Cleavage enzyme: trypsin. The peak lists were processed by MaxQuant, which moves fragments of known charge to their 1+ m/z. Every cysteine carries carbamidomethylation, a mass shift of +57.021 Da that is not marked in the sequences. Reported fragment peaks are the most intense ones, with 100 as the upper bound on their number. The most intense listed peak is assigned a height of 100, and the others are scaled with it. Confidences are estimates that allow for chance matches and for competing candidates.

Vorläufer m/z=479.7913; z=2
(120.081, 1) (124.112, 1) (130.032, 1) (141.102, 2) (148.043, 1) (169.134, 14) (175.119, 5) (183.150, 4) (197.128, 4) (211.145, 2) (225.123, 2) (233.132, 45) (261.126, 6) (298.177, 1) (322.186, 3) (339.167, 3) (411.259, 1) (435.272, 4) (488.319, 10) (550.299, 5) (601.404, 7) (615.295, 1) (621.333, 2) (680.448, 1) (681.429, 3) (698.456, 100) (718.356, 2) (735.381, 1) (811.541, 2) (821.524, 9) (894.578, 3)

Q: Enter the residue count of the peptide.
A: Number of residues: 8.

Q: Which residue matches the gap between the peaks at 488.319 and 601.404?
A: The spacing comes out at 113.085. That corresponds to leucine or isoleucine (L/I), residue mass 113.084.

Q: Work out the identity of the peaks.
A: 175.119 y1 +R, 488.319 y4 +SLL, 601.404 y5 +L, 698.456 y6 +P, 811.541 y7 +L, 261.126 b2 +M(ox)L, 680.448 y6-18, 681.429 y6-17, 197.128 b2-64, 233.132 a2, 183.150 internal-LP-28, 211.145 internal-LP, 298.177 internal-PLS, 411.259 internal-LPLS

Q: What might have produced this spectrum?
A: M(ox)LPLSLLR
Certainty: almost certain

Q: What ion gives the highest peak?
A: The ion y6 accounts for m/z 698.456: the last 6 residues (PLSLLR), charge 1+.